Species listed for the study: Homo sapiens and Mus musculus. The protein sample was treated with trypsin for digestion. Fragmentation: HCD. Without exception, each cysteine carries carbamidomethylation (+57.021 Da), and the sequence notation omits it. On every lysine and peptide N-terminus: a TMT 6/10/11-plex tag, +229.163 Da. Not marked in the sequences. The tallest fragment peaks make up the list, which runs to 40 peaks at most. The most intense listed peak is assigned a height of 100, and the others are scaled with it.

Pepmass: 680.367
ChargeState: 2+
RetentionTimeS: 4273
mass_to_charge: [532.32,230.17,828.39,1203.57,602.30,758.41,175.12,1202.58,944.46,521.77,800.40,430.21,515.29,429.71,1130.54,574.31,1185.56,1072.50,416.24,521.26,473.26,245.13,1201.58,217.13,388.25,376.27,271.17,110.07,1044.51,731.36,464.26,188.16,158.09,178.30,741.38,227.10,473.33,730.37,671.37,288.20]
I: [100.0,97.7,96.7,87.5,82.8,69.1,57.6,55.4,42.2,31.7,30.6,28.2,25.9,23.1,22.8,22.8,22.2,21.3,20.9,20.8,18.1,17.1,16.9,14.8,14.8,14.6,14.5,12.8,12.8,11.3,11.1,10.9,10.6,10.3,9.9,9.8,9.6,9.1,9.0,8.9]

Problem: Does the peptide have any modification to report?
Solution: The answer is no.

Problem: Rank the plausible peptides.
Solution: WGEPEPFLR
Confidence: 0.99
Next best: nothing close

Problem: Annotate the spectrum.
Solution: 158.09 y1-NH3 | 175.12 y1 | 217.13 int. PF-CO | 227.10 int. EP | 230.17 cleaved tag | 245.13 int. PF | 271.17 y2-NH3 | 288.20 y2 | 388.25 a1 | 416.24 b1 | 473.26 b2 | 515.29 y4-NH3 | 532.32 y4 | 574.31 a3 | 602.30 b3 | 741.38 y6-NH3 | 758.41 y6 | 800.40 a5 | 828.39 b5 | 944.46 y8 | 1044.51 a7 | 1072.50 b7

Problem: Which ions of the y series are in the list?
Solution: y1, y2, y4, y6 and y8.

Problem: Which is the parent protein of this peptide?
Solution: DNA polymerase delta catalytic subunit (POLD1, P28340, Homo sapiens), residues 344 to 352 (other genes whose proteins hold it: 1).